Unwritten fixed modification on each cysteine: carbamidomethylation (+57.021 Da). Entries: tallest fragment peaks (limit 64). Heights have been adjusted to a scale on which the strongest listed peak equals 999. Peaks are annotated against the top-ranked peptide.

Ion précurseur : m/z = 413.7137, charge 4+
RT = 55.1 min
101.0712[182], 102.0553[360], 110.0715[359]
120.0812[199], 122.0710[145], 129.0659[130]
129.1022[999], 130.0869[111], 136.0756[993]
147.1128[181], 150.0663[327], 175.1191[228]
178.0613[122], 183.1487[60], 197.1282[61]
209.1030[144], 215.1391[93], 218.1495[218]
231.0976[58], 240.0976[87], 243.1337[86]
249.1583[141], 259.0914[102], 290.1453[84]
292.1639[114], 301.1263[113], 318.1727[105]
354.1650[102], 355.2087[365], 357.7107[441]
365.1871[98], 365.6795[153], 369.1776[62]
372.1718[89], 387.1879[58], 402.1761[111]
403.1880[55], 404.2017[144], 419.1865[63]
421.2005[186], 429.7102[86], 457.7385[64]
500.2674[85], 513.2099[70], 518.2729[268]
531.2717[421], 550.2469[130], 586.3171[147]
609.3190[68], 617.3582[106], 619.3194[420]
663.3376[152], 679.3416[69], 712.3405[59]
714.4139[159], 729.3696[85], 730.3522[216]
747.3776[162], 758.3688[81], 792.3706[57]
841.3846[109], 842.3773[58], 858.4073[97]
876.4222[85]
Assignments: 129.10 y1-18, 136.08 immonium Y, 619.32 y5, 355.21 y3, 102.06 immonium E, 110.07 immonium H, 518.27 y4, 218.15 y2, 730.35 y6-17, 101.07 immonium Q, 147.11 y1, 747.38 y6, 365.68 y6-17^2, 663.34 b5, 249.16 a2, 550.25 internal YKEE, 130.09 y1-17, 402.18 internal TYH, 365.19 y6-18^2, 858.41 y7-18, 429.71 y7-18^2, 876.42 y7, 500.27 internal KEEL, 729.37 y6-18, 679.34 y11-18^2, 369.18 internal KEE-18, 387.19 internal KEE
Proposed sequence: LYKEELEQTYHAK, 99%
Modified residues: none
Molecular formula: C75H114N18O24
Cleavages seen: 8 of 12
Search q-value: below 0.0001
Species: Mus musculus
Order not shown by the fragments: L1-E5

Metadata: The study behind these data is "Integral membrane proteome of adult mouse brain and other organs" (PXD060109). Organism(s): Mus musculus. The sample: genotype: wild type; material: intestine; extract: integral membrane fraction (carbonate-extracted); time: adult. Proteins were cut into peptides with trypsin.